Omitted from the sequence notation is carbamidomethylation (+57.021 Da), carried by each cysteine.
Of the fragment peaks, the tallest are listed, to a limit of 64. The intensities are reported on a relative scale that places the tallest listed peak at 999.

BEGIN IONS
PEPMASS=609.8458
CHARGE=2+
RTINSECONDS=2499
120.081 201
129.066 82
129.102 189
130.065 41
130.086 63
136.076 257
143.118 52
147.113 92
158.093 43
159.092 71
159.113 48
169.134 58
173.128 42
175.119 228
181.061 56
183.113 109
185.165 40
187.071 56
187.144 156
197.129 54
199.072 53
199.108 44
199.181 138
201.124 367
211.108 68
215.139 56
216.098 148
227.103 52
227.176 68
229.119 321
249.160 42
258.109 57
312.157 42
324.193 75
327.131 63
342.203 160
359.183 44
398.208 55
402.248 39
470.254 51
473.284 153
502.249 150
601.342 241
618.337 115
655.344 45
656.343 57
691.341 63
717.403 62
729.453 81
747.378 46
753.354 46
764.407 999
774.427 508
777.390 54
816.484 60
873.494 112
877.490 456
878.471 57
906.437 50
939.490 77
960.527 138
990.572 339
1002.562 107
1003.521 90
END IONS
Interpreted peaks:
  136.076 immonium Y
  158.093 y1-NH3
  175.119 y1
  199.181 int LI-CO
  201.124 a2
  211.108 b2-H2O
  227.176 int LI
  229.119 b2
  324.193 b3-H2O
  342.203 b3
  402.248 y3
  473.284 y4
  601.342 y5
  747.378 y6-NH3
  764.407 y6
  877.490 y7
  990.572 y8
Peptide candidates:
* EVLIYQANLR - firm
Formula: C55H91N15O16; Calculated mass: 1217.6768 Da; Intensity explained: 50%; Cleavages seen: 7 of 9; Neutral mass: 1217.677 Da; Order taken from the database: E1-V2, N8-L9

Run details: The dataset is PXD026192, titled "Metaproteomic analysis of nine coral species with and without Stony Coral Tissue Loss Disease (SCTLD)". The sample: organism: Meandrina meandrites; material: coral nubbin (tissue with skeleton). Cleaved with trypsin. The mass spectrometer was Orbitrap Fusion Lumos.